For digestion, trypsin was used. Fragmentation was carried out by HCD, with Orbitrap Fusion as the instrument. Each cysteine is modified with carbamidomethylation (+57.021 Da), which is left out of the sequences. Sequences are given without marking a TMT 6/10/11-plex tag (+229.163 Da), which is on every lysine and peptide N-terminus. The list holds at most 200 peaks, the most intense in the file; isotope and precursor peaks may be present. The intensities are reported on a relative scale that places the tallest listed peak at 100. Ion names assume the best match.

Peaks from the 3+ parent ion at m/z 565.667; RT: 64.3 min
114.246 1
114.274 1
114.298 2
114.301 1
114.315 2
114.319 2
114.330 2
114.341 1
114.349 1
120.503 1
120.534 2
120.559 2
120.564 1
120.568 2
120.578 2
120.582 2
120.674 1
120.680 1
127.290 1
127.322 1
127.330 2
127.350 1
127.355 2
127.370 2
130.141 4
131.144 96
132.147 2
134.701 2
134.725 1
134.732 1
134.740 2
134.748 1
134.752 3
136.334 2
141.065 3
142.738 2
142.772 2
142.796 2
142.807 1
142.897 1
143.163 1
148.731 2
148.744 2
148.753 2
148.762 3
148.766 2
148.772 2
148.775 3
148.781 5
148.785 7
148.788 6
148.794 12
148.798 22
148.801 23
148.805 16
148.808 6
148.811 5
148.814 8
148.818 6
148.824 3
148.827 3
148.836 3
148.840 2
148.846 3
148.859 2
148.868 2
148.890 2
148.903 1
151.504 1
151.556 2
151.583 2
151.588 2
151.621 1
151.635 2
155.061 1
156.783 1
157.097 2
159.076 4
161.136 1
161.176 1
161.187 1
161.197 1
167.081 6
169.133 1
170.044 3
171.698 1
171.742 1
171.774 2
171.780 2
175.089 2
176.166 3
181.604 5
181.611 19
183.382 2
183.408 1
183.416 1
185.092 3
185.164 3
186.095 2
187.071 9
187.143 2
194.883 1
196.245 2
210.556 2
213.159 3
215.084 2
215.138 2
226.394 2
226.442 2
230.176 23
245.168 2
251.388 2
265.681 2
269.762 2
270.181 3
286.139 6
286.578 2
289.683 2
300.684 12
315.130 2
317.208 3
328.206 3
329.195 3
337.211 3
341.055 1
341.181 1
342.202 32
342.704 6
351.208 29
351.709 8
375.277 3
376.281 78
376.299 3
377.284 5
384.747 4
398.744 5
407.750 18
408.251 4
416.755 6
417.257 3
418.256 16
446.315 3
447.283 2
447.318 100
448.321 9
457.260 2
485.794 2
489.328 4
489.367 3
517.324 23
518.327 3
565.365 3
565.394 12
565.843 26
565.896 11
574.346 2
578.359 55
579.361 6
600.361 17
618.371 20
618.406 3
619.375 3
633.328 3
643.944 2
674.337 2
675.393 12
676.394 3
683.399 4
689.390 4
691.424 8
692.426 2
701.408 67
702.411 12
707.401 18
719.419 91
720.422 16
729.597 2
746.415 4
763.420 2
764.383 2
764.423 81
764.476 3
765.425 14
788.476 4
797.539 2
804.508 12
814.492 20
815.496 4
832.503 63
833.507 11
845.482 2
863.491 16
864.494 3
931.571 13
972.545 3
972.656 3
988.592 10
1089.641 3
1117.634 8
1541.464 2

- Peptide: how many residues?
  12 residues.

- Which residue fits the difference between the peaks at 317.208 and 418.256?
  The gap comes to 101.048. The residue that fits is threonine (T), residue mass 101.048.

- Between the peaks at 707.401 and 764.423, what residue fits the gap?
  The gap comes to 57.022. The residue that fits is glycine (G), residue mass 57.021.

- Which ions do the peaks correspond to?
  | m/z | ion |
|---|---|
| 376.281 | y1 +K |
| 447.318 | y2 +A |
| 578.359 | y3 +M |
| 289.683 | y3²⁺ |
| 707.401 | y4 +E |
| 764.423 | y5 +G |
| 863.491 | y6 +V |
| 317.208 | b1 +S |
| 418.256 | b2 +T |
| 517.324 | b3 +V |
| 618.371 | b4 +T |
| 719.419 | b5 +T |
| 832.503 | b6 +L |
| 931.571 | b7 +V |
| 988.592 | b8 +G |
| 1117.634 | b9 +E |
| 689.390 | y4-H2O |
| 746.415 | y5-H2O |
| 845.482 | y6-H2O |
| 600.361 | b4-H2O |
| 701.408 | b5-H2O |
| 814.492 | b6-H2O |
| 489.328 | a3 |
| 691.424 | a5 |
| 804.508 | a6 |
| 1089.641 | a9 |
| 157.097 | int. VG |
| 159.076 | int. GE-CO |
| 187.071 | int. GE |
| 270.181 | int. LVG |
| 130.141 | reporter |
| 131.144 | reporter |
| 132.147 | reporter isotope |
| 377.284 | y1 isotope |
| 448.321 | y2 isotope |
| 518.327 | b3 isotope |
| 579.361 | y3 isotope |
| 619.375 | b4 isotope |
| 692.426 | a5 isotope |
| 702.411 | b5-H2O isotope |
| 720.422 | b5 isotope |
| 765.425 | y5 isotope |
| 815.496 | b6-H2O isotope |
| 833.507 | b6 isotope |
| 864.494 | y6 isotope |

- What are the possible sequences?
  STVTTLVGEMAK (prob. 99%)